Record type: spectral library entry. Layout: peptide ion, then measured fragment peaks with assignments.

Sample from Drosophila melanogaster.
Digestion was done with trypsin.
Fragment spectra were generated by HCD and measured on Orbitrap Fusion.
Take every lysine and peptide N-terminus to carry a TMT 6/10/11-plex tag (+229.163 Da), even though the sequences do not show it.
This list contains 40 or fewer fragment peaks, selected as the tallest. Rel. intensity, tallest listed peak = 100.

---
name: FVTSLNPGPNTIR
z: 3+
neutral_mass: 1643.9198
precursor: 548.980
mz: [155.081, 175.119, 212.103, 230.170, 235.071, 300.676, 349.243, 376.275, 377.238, 377.713, 389.250, 417.708, 433.297, 442.322, 448.311, 476.306, 486.266, 503.293, 514.784, 555.406, 559.344, 577.354, 592.349, 600.346, 620.360, 636.391, 640.340, 646.376, 657.367, 658.814, 664.386, 683.464, 737.392, 749.475, 754.420, 759.459, 777.470, 868.463, 879.432, 891.513]
h: [7, 16, 7, 28, 9, 9, 8, 15, 36, 17, 6, 7, 7, 10, 7, 31, 6, 10, 6, 10, 20, 38, 11, 51, 6, 15, 6, 50, 56, 6, 83, 7, 8, 12, 100, 12, 22, 10, 10, 18]
assignment: ["internal PG", "y1+", "internal NP", "cleaved tag", null, "y5++", "a1+", null, "b1+", "y7++", "y3+", null, null, null, "a2+", "b2+", "y4-NH3+", "y4+", null, null, "b3-H2O+", "b3+", null, "y5+", null, "a4+", "y6-NH3+", "b4-H2O+", "y6+", null, "b4+", null, "y7-NH3+", "a5+", "y7+", "b5-H2O+", "b5+", "y8+", null, "b6+"]
Estimated confidence: 0.99

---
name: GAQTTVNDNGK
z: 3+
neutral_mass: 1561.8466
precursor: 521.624
mz: [167.082, 173.129, 185.093, 229.651, 230.078, 230.171, 243.648, 285.167, 287.192, 313.245, 313.678, 318.172, 321.693, 326.685, 330.235, 335.691, 358.230, 362.222, 375.257, 376.276, 433.299, 458.294, 486.289, 513.289, 530.316, 543.312, 547.343, 559.343, 569.327, 587.338, 644.361, 645.340, 660.392, 662.371, 670.376, 688.386, 742.360, 759.388, 776.414, 787.455]
h: [15, 10, 12, 13, 15, 50, 14, 35, 10, 11, 9, 18, 10, 61, 13, 38, 60, 14, 38, 31, 100, 16, 89, 9, 18, 12, 66, 15, 41, 57, 25, 10, 21, 34, 63, 66, 10, 25, 40, 9]
assignment: [null, null, null, null, "internal ND", "cleaved tag", null, null, "b1+", null, null, null, null, null, "a2+", null, "b2+", null, null, "y1+", "y2+", "a3+", "b3+", null, "y3-NH3+", null, "y3+", "a4+", "b4-H2O+", "b4+", "y4-H2O+", "y4-NH3+", "a5+", "y4+", "b5-H2O+", "b5+", null, "y5-NH3+", "y5+", "b6+"]
Estimated confidence: 0.99